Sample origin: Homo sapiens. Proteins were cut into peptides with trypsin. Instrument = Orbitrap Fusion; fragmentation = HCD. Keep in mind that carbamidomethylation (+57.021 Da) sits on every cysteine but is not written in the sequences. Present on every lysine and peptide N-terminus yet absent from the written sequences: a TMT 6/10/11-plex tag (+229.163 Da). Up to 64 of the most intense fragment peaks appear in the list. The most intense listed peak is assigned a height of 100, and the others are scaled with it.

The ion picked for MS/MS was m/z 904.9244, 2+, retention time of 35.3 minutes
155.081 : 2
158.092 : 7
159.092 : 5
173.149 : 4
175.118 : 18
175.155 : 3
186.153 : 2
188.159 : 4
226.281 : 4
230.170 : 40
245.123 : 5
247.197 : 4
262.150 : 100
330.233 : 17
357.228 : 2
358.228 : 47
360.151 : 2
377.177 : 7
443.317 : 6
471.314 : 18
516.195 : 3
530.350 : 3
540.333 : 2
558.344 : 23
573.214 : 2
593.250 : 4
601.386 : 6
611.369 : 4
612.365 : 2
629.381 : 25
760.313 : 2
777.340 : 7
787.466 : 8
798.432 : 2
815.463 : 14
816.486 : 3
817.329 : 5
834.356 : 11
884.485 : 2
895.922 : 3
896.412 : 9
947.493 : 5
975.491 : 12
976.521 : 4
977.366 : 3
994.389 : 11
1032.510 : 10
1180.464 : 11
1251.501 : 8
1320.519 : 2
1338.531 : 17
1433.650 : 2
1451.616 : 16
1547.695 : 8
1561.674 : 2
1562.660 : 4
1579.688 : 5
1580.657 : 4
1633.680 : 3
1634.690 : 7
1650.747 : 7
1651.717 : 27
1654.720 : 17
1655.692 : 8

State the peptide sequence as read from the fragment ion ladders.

Precursor m/z = 904.9244, charge = 2+, neutral mass = 1807.834 Da.

In the y series, reading runs from the C-terminus and begins at water plus a proton (19.018):
y1 175.118: +156.100 = R
y2 262.150: +87.032 = S
y3 377.177: +115.027 = D
y5 593.250: +216.073 = a gap that fits D + T, or E + S (order open)
y7 777.340: +184.090 = a gap that fits P + S (order open)
y8 834.356: +57.016 = G
y9 994.389: +160.033 = C(+57.02)
y10 1180.464: +186.075 = W
y11 1251.501: +71.037 = A
y12 1338.531: +87.030 = S
y13 1451.616: +113.085 = L/I
Intact peptide (MH+) less the final y ion: 357.23 = Q with the terminal +229.16

With a proton (1.007) as the starting point, the b ladder from the N-terminus reads:
b1 358.228: +357.221 = Q with the terminal +229.16
b2 471.314: +113.086 = L/I
b3 558.344: +87.030 = S
b4 629.381: +71.037 = A
b5 815.463: +186.082 = W
b6 975.491: +160.028 = C(+57.02)
b7 1032.510: +57.019 = G
b(n) 1547.695: +515.185 = a gap, not read here
From the last b ion up to MH+ less water: 243.14 = a gap that fits R + S (order open)

That gives QLSAWCG[184.090 Da][216.073 Da]DSR; these steps do not settle the rest. L is written for L/I.

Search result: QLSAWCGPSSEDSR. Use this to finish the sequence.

PS weighs 184.085, for the gap of 184.090.
SE weighs 216.075, for the gap of 216.073.
Peptide mass: 1807.836 Da (calculated).

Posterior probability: 0.99
Marked peaks: y2 (262.150) | b1 (358.228) | tag ion (230.170) | b4 (629.381) | b3 (558.344) | y1 (175.118) | b2 (471.314) | a1 (330.233) | y12 (1338.531) | y13 (1451.616) | b5 (815.463) | b6 (975.491) | y9 (994.389) | y8 (834.356) | y10 (1180.464) | b7 (1032.510) | parent-17^2 (896.412) | y11 (1251.501) | b12 (1547.695) | a5 (787.466) | y3 (377.177) | y7 (777.340) | y1-17 (158.092) | a2 (443.317) | a4 (601.386) | y2-17 (245.123) | y8-17 (817.329) | a6 (947.493) | W immonium (159.092) | b4-18 (611.369) | y5 (593.250) | parent-18^2 (895.922) | int(PSSED) (516.195) | y9-17 (977.366) | a3 (530.350) | y3-17 (360.151) | b3-18 (540.333) | y7-17 (760.313) | y12-18 (1320.519) | b5-17 (798.432) | int(GP) (155.081)